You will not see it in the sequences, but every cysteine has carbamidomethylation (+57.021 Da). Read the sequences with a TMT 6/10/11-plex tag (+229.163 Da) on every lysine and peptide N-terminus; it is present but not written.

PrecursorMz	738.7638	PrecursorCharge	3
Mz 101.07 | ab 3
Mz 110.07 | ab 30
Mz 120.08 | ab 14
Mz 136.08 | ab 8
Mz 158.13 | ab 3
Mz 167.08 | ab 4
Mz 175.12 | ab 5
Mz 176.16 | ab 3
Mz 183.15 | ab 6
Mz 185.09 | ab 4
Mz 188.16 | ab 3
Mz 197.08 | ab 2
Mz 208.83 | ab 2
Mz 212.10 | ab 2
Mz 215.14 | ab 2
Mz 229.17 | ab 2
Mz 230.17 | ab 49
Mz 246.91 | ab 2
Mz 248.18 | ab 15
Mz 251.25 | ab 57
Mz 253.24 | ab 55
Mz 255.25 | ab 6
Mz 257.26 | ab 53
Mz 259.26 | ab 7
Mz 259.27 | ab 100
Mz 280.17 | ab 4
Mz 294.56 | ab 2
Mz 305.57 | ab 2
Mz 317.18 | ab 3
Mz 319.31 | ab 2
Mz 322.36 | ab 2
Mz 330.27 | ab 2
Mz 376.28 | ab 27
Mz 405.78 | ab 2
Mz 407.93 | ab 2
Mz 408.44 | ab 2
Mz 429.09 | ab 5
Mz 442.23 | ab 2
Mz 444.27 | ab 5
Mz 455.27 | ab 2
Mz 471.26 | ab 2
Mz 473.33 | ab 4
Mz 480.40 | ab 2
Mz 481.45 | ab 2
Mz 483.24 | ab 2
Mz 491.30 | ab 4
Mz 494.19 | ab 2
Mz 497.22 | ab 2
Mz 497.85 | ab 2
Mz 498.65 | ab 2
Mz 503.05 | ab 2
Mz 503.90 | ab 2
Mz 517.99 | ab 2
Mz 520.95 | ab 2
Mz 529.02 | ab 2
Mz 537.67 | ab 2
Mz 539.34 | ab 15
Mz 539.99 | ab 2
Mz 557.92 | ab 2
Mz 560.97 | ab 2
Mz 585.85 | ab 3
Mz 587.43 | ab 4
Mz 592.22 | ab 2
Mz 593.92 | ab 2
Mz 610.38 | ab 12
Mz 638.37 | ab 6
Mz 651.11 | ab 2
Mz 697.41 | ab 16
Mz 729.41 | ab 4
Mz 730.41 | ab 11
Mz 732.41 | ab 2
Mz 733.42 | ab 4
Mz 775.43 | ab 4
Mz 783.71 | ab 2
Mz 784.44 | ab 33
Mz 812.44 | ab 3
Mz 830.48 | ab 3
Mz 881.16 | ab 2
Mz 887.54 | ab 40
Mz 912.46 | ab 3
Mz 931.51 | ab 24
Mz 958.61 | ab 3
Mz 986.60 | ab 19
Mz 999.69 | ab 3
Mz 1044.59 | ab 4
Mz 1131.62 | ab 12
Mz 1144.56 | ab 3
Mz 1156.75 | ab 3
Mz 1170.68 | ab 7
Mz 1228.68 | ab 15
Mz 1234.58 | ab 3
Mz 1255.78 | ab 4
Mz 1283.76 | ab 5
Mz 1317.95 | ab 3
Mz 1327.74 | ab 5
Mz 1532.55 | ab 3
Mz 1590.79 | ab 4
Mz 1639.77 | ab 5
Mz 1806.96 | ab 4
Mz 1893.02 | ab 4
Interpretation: KQGDVPSLFSSAYK
Estimated probability: 99%
Precursor error: +1.4 ppm; Explained intensity: 38%; Backbone bonds with an ion: 11 of 13; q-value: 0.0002; Source protein: Nuclear pore complex protein Nup98-Nup96 (MGAL_10B024820, A0A8B6DUI3); Position in protein: 1053-1066; Protein's organism: Mytilus galloprovincialis; Precursor neutral mass: 2213.270 Da
Marked peaks: 230.17 [intact tag] | 887.54 [b4] | 784.44 [y5] | 376.28 [y1] | 931.51 [y6] | 986.60 [b5] | 697.41 [y4] | 539.34 [y2] | 1228.68 [y9] | 120.08 [imm(F)] | 1131.62 [y8] | 610.38 [y3] | 136.08 [imm(Y)] | 1170.68 [b7] | 444.27 [b4^2] | 1327.74 [y10] | 1283.76 [b8] | 587.43 [b1] | 1255.78 [a8] | 1044.59 [y7] | 585.85 [b7^2] | 101.07 [imm(Q)] | 958.61 [a5]

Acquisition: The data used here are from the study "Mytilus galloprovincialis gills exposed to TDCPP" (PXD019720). The sample derives from Mytilus galloprovincialis. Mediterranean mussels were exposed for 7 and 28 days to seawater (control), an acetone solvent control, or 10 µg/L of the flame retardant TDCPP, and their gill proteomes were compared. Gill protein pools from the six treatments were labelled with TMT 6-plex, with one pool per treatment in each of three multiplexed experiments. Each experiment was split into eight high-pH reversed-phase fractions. Recorded for this sample: run type: fraction series; material: gills; mixed conditions: control, solvent control (acetone) and TDCPP 10 µg/L at 7 and 28 days; extract: high pH reversed-phase peptide fraction; fraction: fraction 7. Proteolysis was carried out with trypsin. Which instrument? LTQ Orbitrap Elite.